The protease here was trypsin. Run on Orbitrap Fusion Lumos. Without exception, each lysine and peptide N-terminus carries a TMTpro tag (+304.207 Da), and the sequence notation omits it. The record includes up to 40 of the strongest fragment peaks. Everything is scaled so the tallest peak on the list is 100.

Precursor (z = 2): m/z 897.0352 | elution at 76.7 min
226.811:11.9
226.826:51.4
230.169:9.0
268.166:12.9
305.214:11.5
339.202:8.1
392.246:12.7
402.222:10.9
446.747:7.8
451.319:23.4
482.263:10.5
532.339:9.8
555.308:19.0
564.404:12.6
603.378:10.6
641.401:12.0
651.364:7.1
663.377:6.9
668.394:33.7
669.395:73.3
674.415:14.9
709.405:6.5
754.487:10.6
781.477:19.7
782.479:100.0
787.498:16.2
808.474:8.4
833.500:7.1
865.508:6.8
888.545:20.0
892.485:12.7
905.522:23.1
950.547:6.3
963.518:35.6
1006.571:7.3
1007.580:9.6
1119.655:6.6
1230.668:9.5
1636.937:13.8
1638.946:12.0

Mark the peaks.
  451.319 y1+
  564.404 y2+
  808.474 y4+
  905.522 y5+
  1006.571 y6+
  1119.655 y7+
  532.339 b3+
  603.378 b4+
  674.415 b5+
  787.498 b6+
  888.545 b7+
  305.214 tag ion

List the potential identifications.
GGLAALTPEDLK
Estimated probability: 99%